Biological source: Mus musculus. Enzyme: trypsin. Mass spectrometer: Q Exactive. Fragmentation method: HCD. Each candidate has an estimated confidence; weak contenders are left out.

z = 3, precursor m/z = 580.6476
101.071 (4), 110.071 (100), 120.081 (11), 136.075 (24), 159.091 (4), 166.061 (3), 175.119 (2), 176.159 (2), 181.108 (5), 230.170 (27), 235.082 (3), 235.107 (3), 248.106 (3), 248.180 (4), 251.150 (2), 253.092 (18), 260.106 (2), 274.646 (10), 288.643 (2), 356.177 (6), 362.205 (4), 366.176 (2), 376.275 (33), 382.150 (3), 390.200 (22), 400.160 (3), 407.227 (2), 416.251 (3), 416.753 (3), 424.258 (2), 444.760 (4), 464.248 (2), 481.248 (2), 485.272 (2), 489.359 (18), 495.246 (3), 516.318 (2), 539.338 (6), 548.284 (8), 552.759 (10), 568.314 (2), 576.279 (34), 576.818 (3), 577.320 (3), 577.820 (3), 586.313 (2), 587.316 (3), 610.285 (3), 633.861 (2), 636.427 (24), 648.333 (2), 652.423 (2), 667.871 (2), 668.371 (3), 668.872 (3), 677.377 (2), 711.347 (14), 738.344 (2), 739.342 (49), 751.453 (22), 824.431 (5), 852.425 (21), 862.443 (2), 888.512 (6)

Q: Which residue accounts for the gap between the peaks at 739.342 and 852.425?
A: The two peaks differ by 113.083; this matches leucine or isoleucine (L/I), residue mass 113.084.

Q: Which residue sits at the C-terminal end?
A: Lysine, K.

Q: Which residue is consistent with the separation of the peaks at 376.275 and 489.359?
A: The peaks are 113.084 apart, matching leucine or isoleucine (L/I) with residue mass 113.084.

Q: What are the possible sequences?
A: (+229.16)-C(+57.02)WYIHDFLK(+229.16)
Confidence in the match: 0.99

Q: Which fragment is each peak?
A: y1 376.275, y2 489.359, y3 636.427, y4 751.453, y5 888.512, y5++ 444.760, b1 390.200, b2 576.279, b3 739.342, b4 852.425, b5++ 495.246, b6++ 552.759, a1 362.205, a2 548.284, a3 711.347, a4 824.431, internal-IH 251.150, internal-HD 253.092, internal-IHD 366.176, internal-HDF 400.160, Imm-H 110.071, Imm-F 120.081, Imm-Y 136.075, Imm-W 159.091, whole tag 230.170

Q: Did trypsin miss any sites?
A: Zero.

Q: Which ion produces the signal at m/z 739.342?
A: What appears at m/z 739.342 is b3, namely the first 3 residues (CWY), charge 1+.

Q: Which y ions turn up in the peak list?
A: y1, y2, y3, y4 and y5.

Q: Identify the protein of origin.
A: Ubiquitin-fold modifier-conjugating enzyme 1 (Ufc1, Q9CR09), residues 69 to 77.